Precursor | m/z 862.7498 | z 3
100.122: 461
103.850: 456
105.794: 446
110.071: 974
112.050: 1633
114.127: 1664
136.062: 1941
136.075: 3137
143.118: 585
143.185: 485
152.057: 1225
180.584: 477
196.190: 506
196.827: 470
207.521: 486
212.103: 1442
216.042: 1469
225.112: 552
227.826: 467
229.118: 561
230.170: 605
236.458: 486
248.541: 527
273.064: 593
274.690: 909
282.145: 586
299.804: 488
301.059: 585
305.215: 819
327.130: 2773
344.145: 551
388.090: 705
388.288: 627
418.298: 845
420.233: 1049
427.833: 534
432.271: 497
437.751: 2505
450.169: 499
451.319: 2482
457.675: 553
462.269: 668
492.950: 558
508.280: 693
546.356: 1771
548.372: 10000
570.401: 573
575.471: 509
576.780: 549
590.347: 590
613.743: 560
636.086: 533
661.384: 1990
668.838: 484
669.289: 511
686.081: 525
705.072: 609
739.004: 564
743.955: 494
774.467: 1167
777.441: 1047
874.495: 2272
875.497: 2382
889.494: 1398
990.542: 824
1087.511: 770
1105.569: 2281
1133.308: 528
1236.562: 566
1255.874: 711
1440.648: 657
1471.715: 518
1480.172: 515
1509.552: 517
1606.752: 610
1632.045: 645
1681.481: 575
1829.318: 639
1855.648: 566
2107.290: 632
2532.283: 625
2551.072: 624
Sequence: (tmtpro)-LQDLDTDY(ph)GSGYPNDPK(tmtpro)
Confidence: 0.45
Not ruled out: (tmtpro)-LQDLDTDYGSGY(ph)PNDPK(tmtpro) (prob. 0.45); (tmtpro)-LQDLDTDYGS(ph)GYPNDPK(tmtpro) (prob. 0.05)
Neutral mass: 2585.228 Da
What each peak is (top candidate):
136.075 imm(Y)
216.042 imm(Y(ph))
274.690 y2 2+
305.215 whole tag
327.130 internal PND
344.145 internal DLD
388.090 internal Y(ph)GS
418.298 b1
437.751 y5 2+
451.319 y1
546.356 b2
548.372 y2
661.384 b3
774.467 b4
777.441 y4
874.495 y5
875.497 y5 isotope
889.494 b5
990.542 b6
1105.569 b7

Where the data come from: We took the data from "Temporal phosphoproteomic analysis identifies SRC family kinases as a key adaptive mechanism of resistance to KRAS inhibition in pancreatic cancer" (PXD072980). Species of origin: Homo sapiens. Sample details: strain: SU.86.86; material: pancreatic cancer cells. Protein cleavage by trypsin. Recorded with HCD fragmentation (instrument: Orbitrap Exploris 480).